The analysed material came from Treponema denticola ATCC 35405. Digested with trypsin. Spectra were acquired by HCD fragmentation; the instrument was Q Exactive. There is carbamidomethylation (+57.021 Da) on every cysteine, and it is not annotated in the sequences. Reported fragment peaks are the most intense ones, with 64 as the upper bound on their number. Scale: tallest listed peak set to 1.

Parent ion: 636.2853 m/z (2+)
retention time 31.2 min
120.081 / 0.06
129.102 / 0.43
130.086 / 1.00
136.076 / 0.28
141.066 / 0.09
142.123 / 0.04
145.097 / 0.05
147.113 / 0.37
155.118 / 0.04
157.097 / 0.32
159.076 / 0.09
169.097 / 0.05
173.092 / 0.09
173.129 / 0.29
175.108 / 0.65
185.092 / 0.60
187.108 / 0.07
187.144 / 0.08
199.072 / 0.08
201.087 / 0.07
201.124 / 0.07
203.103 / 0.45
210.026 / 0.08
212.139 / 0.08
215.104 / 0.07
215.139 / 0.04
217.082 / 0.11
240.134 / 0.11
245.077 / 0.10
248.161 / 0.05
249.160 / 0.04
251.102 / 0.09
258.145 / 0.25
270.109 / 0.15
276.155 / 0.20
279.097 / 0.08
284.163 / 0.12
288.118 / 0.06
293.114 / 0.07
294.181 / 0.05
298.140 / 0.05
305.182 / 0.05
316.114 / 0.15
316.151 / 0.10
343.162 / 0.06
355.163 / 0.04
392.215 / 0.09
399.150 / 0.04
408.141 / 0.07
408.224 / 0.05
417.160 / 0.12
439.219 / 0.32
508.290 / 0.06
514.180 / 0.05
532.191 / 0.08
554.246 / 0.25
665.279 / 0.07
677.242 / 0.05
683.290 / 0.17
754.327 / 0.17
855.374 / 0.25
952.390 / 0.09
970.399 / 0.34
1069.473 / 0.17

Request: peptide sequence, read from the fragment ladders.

With m/z 636.2853 and charge 2+, the precursor has a neutral mass of 1270.556 Da.

With water plus a proton (19.018) as the starting point, the y ladder from the C-terminus reads:
y1 147.113: +128.095 = K
y2 276.155: +129.042 = E
y3 439.219: +163.064 = Y
y4 554.246: +115.027 = D
y5 683.290: +129.044 = E
y6 754.327: +71.037 = A
y7 855.374: +101.047 = T
y8 970.399: +115.025 = D
y9 1069.473: +99.074 = V
From the final y ion to the full peptide (MH+): 202.09 = a gap, perhaps A + M, or T + T

Combined: [202.09 Da]VDTAEDYEK. These steps give only the mass of each gap.

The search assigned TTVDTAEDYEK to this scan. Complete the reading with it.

TT accounts for the 202.09 gap (calc. 202.095).
Peptide mass: 1270.556 Da (calculated).

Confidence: secure
Matched peaks: {"y1-H2O": 129.102, "y1-NH3": 130.086, "imm. Y": 136.076, "int(TA-CO)": 145.097, "y1": 147.113, "int(TA)": 173.092, "int(TV-CO)": 173.129, "a2": 175.108, "b2-H2O": 185.092, "int(VD-CO)": 187.108, "int(DT-H2O)": 199.072, "int(AE)": 201.087, "int(TV)": 201.124, "b2": 203.103, "int(VD)": 215.104, "int(DT)": 217.082, "int(ED)": 245.077, "int(DY-CO)": 251.102, "y2-H2O": 258.145, "int(DTA-H2O)": 270.109, "y2": 276.155, "int(DY)": 279.097, "b3-H2O": 284.163, "int(DTA)": 288.118, "int(YE)": 293.114, "int(TVD-H2O)": 298.140, "int(AED)": 316.114, "int(TVD)": 316.151, "int(EDY)": 408.141, "int(DTAE)": 417.160, "y3": 439.219, "y4": 554.246, "y5-H2O": 665.279, "y5": 683.290, "y6": 754.327, "y7": 855.374, "y8-H2O": 952.390, "y8": 970.399, "y9": 1069.473}